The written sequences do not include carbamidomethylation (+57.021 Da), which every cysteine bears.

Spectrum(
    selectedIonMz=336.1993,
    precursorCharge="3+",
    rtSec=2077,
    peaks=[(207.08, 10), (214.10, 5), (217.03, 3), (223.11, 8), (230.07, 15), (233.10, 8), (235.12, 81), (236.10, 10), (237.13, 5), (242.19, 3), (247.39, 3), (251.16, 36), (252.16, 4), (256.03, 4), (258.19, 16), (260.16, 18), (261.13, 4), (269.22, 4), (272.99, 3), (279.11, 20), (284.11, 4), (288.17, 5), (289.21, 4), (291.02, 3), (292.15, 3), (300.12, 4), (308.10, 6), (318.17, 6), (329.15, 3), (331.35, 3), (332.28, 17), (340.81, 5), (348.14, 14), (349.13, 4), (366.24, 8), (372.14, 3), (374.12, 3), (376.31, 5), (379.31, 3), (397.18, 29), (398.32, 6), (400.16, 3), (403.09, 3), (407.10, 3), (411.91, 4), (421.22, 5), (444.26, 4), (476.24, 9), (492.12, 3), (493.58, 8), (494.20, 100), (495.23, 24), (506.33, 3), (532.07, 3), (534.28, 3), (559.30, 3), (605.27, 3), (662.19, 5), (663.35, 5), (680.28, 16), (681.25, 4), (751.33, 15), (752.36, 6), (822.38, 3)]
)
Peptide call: LAAAWPHLK
Conf.: 99%
Calculated mass: 1005.5760 Da | Intensity explained: 41% | Cleavages seen: 6 of 8 | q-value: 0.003 | Protein: Uncharacterized acyl--CoA ligase YhfT (yhfT, O07619) | Order not fixed by the main ion series: L1-A2, L8-K9
Ion assignments:
* 260.16 = y2
* 397.18 = y3
* 494.20 = y4
* 680.28 = y5
* 751.33 = y6
* 251.16 = y6(3+)
* 822.38 = y7
* 256.03 = b3
* 374.12 = b7(2+)
* 332.28 = y5-NH3(2+)
* 398.32 = y3+i
* 681.25 = y5+i
* 752.36 = y6+i

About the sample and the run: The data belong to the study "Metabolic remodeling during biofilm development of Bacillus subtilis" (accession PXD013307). Organism(s): Bacillus subtilis subsp. subtilis NCIB 3610 = ATCC 6051 = DSM 10. The sample: strain: NCIB 3610; material: pellicle biofilm cells; time: 28 h. The protein sample was treated with trypsin for digestion. The fragments were produced by HCD. MS2 resolution: low (0.5 m/z tolerance).